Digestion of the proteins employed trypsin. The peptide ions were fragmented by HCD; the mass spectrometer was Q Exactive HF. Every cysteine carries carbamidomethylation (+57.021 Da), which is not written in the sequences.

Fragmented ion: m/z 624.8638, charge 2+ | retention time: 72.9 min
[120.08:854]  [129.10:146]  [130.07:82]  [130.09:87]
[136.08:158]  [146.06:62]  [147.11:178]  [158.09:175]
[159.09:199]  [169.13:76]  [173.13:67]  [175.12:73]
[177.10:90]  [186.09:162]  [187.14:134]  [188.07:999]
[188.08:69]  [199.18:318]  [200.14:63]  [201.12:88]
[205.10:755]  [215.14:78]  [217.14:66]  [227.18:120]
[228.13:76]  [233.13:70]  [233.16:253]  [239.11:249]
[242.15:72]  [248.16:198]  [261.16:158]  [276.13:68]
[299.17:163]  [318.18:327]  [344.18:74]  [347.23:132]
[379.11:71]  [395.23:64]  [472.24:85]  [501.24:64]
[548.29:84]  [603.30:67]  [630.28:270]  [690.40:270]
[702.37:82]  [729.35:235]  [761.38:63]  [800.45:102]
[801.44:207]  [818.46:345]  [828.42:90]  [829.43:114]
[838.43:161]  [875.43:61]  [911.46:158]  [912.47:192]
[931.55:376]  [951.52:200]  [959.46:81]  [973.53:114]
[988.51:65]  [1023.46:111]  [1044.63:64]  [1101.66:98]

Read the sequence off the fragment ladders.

With a charge of 2+, the precursor at m/z 624.8638 amounts to 1247.713 Da as a neutral molecule.

y ions, from the C-terminus, starting at water plus a proton (19.018):
y1 147.11: +128.09 = K
y2 248.16: +101.05 = T
y3 347.23: +99.07 = V
y(n) 690.40: +343.17 = a stretch of undetermined residues
y(n) 818.46: +128.06 = Q
y(n) 931.55: +113.09 = L/I
y(n) 1044.63: +113.08 = L/I
y(n) 1101.66: +57.03 = G
End of the y ladder to MH+: 147.06 = F

b ions in order from the N-terminus, measured from a proton (1.007):
b2 205.10: +204.09 = possibly F + G
b3 318.18: +113.08 = L/I

The steps fix FGLLQ<gap 343.17>VTK, where a mass stands for residues that they leave open. Each L may be isoleucine.

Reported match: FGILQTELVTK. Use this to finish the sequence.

343.17: TEL, 343.174 by calculation
Whole peptide: calculated 1247.713 Da, measured 1247.713.

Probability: 0.99
Matched peaks: 147.11 [y1] | 248.16 [y2] | 347.23 [y3] | 690.40 [y6] | 818.46 [y7] | 931.55 [y8] | 1044.63 [y9] | 1101.66 [y10] | 205.10 [b2] | 318.18 [b3] | 129.10 [y1-H2O] | 130.09 [y1-NH3] | 800.45 [y7-H2O] | 801.44 [y7-NH3] | 177.10 [a2] | 344.18 [int TEL] | 472.24 [int LQTE] | 120.08 [imm(F)]